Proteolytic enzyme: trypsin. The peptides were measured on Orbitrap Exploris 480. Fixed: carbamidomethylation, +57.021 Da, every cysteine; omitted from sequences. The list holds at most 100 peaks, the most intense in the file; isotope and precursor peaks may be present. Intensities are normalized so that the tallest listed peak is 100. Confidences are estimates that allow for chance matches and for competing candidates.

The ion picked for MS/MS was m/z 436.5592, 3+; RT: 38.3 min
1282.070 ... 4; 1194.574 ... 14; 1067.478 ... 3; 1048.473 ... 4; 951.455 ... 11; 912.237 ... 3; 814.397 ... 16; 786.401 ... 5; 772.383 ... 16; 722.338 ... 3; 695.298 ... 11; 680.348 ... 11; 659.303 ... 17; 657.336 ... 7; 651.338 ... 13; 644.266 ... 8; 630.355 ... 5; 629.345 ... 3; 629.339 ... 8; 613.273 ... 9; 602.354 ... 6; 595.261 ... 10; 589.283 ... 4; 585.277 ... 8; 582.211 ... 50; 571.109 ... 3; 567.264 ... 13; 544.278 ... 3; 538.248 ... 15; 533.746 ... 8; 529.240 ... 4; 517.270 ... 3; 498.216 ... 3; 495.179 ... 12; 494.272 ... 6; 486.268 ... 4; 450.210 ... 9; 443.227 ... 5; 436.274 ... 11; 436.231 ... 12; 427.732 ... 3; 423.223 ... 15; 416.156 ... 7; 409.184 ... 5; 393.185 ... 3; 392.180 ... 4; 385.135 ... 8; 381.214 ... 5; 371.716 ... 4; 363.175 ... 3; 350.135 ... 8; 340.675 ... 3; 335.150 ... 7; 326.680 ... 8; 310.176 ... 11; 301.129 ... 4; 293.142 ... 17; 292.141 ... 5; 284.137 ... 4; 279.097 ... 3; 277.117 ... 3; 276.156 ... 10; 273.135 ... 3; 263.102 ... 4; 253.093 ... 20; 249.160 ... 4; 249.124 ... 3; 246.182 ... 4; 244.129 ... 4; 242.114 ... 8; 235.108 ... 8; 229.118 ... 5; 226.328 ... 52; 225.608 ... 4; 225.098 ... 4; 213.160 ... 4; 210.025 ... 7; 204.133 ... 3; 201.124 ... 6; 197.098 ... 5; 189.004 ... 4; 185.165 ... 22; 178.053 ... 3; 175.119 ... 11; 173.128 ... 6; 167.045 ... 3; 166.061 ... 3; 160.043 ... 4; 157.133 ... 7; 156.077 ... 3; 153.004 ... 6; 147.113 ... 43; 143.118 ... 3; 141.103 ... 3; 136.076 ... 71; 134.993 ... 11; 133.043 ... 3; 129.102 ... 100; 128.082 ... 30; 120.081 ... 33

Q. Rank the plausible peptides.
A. LKDHYLDFEK
Chance of being right: 99%
Could also be: none in contention

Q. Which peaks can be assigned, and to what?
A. 120.081 (imm(F)); 129.102 (y1-H2O); 136.076 (imm(Y)); 147.113 (y1); 276.156 (y2); 392.180 (int(YLD)); 416.156 (int(DHY)); 423.223 (y3); 443.227 (b7 2+); 494.272 (b4); 529.240 (int(DHYL)); 533.746 (y8 2+); 538.248 (y4); 589.283 (y9-NH3 2+); 629.339 (a5); 651.338 (y5); 657.336 (b5); 814.397 (y6); 951.455 (y7); 1048.473 (y8-H2O); 1194.574 (y9)

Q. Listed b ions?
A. b4, b5 and b7.

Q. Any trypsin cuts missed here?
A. The chain stayed uncut after K2, which makes 1.

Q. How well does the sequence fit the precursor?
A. 0.0 ppm, based on a calculated m/z of 436.5592.